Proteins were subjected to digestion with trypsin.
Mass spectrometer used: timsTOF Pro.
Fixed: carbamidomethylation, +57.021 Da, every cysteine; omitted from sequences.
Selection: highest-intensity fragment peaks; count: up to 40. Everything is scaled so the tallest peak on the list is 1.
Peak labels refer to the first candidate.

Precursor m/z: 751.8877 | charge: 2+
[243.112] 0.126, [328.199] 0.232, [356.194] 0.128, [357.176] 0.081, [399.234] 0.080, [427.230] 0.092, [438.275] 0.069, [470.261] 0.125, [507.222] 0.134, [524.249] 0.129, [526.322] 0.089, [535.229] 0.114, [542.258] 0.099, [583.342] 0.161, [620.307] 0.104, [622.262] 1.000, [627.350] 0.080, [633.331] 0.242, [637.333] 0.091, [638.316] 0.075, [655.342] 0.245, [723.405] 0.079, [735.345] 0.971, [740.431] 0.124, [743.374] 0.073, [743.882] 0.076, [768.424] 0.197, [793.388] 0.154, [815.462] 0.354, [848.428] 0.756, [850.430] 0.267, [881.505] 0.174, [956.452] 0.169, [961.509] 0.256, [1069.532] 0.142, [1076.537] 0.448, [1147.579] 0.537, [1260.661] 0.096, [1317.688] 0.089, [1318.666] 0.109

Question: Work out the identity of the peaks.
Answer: 243.11 -> b3 | 328.20 -> a4 | 356.19 -> b4 | 357.18 -> internal-GIAD | 399.23 -> a5 | 427.23 -> b5 | 524.25 -> b6-H2O | 535.23 -> y4 | 542.26 -> b6 | 622.26 -> y5 | 627.35 -> a7 | 637.33 -> b7-H2O | 638.32 -> b7-NH3 | 655.34 -> b7 | 735.35 -> y6 | 740.43 -> a8 | 743.37 -> prec-NH3^2 | 743.88 -> prec-NH3^2 iso1 | 768.42 -> b8 | 848.43 -> y7 | 881.51 -> b9 | 961.51 -> y8 | 1076.54 -> y9 | 1147.58 -> y10 | 1260.66 -> y11 | 1317.69 -> y12

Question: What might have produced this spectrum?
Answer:
* GQGIADLLISECAR | 99%

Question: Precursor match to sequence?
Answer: m/z calculated: 751.8852. Resulting error: +3.3 ppm.

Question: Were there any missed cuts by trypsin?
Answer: Zero missed sites.